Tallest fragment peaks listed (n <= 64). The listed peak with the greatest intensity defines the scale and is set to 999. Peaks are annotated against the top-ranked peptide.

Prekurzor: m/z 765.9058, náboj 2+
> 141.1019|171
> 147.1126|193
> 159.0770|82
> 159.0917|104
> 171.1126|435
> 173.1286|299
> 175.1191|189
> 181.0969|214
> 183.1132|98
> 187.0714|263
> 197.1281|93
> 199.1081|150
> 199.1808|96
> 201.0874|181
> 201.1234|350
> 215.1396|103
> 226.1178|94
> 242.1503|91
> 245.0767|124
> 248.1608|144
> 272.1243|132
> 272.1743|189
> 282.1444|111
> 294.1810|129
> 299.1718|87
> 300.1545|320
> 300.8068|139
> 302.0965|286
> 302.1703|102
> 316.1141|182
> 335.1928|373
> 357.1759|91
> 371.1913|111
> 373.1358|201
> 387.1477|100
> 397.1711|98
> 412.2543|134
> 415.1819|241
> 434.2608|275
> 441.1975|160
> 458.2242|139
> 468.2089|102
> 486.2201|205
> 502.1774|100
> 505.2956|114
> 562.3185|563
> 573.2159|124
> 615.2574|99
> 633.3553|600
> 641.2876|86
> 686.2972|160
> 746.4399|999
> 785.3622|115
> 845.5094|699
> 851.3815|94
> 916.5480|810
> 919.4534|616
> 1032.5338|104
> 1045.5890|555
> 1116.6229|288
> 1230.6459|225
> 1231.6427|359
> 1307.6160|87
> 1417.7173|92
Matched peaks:
* 147.1126 = y1
* 159.0770 = internal-GE-CO
* 171.1126 = b2
* 187.0714 = internal-GE
* 201.0874 = internal-AE
* 242.1503 = internal-LAG
* 245.0767 = internal-ED
* 248.1608 = y2
* 272.1243 = internal-AEA
* 282.1444 = b3-H2O
* 299.1718 = internal-AGAV
* 300.1545 = b3
* 302.0965 = internal-GED
* 316.1141 = internal-EDA
* 335.1928 = y3
* 371.1913 = internal-AEAV
* 373.1358 = internal-GEDA
* 387.1477 = internal-DAEA
* 397.1711 = b4-H2O
* 415.1819 = b4
* 434.2608 = y4
* 458.2242 = a5
* 468.2089 = b5-H2O
* 486.2201 = b5
* 505.2956 = y5
* 562.3185 = y6
* 615.2574 = b6
* 633.3553 = y7
* 686.2972 = b7
* 746.4399 = y8
* 785.3622 = b8
* 845.5094 = y9
* 916.5480 = y10
* 1045.5890 = y11
* 1116.6229 = y12
* 1231.6427 = y13
* 1417.7173 = y15
Interpretation: LGEDAEAVLAGAVSTK
Confidence in the match: 99%
Mods: none
Formula: C65H111N17O25
Monoisotopic mass: 1529.7937 Da
Share of listed intensity explained: 70%
Bond coverage: 15 of 15
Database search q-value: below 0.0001
From protein: Mitochondrial coenzyme A transporter SLC25A42 (Slc25a42, P0C546)
Position in protein: 12-27
Taxon: Rattus norvegicus
Measured neutral mass: 1529.797 Da

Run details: The sample under study is from Rattus norvegicus. Proteolytic enzyme: trypsin. These are HCD spectra acquired on Q Exactive.